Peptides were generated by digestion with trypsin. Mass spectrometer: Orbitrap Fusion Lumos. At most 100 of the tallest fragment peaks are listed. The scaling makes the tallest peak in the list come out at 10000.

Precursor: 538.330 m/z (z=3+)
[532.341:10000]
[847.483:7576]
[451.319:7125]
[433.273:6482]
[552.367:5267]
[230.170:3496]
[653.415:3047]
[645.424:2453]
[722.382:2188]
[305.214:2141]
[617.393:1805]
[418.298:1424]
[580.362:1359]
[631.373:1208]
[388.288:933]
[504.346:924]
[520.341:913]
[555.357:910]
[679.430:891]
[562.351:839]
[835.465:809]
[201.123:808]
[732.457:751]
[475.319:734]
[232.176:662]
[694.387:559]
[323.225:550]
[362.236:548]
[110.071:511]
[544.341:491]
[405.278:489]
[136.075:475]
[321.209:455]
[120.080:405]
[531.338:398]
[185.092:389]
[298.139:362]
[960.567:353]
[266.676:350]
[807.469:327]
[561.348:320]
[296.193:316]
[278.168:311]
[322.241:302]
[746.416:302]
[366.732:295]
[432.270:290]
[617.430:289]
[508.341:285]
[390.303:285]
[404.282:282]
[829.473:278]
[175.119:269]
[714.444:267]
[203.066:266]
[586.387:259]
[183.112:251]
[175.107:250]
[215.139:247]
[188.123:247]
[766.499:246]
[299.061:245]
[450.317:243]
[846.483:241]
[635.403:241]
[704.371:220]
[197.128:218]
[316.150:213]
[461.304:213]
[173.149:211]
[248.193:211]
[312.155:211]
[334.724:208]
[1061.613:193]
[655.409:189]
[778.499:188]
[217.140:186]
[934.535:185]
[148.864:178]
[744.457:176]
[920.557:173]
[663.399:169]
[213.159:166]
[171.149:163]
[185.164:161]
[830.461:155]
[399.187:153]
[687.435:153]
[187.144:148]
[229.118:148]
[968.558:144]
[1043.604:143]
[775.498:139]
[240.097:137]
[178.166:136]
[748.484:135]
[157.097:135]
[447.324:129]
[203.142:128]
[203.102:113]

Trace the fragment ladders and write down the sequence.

In neutral form, the 3+ precursor at m/z 538.330 has a mass of 1611.968 Da.

Reading from the C-terminal end, the y series starts at water plus a proton (19.018):
y1 451.319: +432.301 = K(+304.21)
y2 552.367: +101.048 = T
y3 653.415: +101.048 = T
y4 766.499: +113.084 = L/I
y6 968.558: +202.059 = a gap consistent with A + M, or D + S
From the last y ion to the intact peptide (MH+): 644.42 = an unresolved gap

The b ions, taken from the N-terminus, build up from a proton (1.007):
b1 433.273: +432.266 = Q with the terminal +304.21
b2 532.341: +99.068 = V
b3 645.424: +113.083 = L/I
b4 732.457: +87.033 = S
b5 847.483: +115.026 = D
b6 960.567: +113.084 = L/I
b7 1061.613: +101.046 = T
From the last b ion to the whole peptide (MH+ - H2O): 533.35 = a gap consistent with K(+304.21) + T

The peptide that matches is [TMTpro]-QVLSDLTTK[TMTpro], with a calculated mass of 1611.969 Da. These steps cannot tell L from I.

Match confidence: secure, 99%
Fragment annotation: 451.319 [y1], 552.367 [y2], 653.415 [y3], 766.499 [y4], 968.558 [y6], 433.273 [b1], 532.341 [b2], 645.424 [b3], 732.457 [b4], 847.483 [b5], 960.567 [b6], 1061.613 [b7], 635.403 [y3-18], 748.484 [y4-18], 714.444 [b4-18], 829.473 [b5-18], 830.461 [b5-17], 1043.604 [b7-18], 405.278 [a1], 504.346 [a2], 617.430 [a3], 175.107 [int(TT-28)], 183.112 [int(LS-18)], 185.092 [int(TT-18)], 185.164 [int(VL-28)], 187.144 [int(LT-28)], 197.128 [int(LT-18)], 201.123 [int(LS)], 203.066 [int(SD)], 203.102 [int(TT)], 213.159 [int(VL)], 215.139 [int(LT)], 229.118 [int(DL)], 298.139 [int(LSD-18)], 316.150 [int(LSD)], 305.214 [cleaved tag]